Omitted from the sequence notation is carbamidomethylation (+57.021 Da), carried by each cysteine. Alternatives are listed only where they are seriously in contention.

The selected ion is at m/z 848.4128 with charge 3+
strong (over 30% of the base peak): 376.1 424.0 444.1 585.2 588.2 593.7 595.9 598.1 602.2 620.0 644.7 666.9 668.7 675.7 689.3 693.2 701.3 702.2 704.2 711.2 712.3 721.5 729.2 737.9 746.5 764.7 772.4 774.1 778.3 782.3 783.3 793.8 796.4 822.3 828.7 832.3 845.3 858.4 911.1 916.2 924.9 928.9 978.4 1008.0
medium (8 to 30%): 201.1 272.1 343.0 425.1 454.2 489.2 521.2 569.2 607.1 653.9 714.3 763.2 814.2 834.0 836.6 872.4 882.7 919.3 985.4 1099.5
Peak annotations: 272.1 is b2, 376.1 is y4, 489.2 is y5, 598.1 is b5, 602.2 is y6, 693.2 is b6-H2O, 701.3 is y7, 711.2 is b6, 712.3 is b6 isotope, 714.3 is y14-H2O²⁺, 729.2 is b13²⁺, 772.4 is y8, 782.3 is b7, 836.6 is b15²⁺, 872.4 is y17-H2O²⁺
Possible sequences:
* DRNPDIATTNQDDDTVAVLLGDGK	0.90
Mods: none
Precursor error: +0.7 ppm
Explained intensity: 26%
Bond coverage: 11 of 23
Source protein: Na-Ca exchanger/integrin-beta4 (Tery_3936, Q10XQ7)
Protein positions: 281-304
Taxon: Trichodesmium erythraeum
Residues the ladder does not order: D1-R2, N3-D5, T8-D13, D14-T15, G21-K24

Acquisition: The sample originates from Trichodesmium erythraeum IMS101. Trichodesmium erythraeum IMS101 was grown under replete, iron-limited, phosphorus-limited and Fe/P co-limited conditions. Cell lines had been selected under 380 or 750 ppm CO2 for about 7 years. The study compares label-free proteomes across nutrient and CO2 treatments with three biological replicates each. The sample: strain: IMS101. Proteins were cut into peptides with trypsin. Acquisition was done on Orbitrap Fusion. The fragment scans are low resolution (about ±0.5 m/z).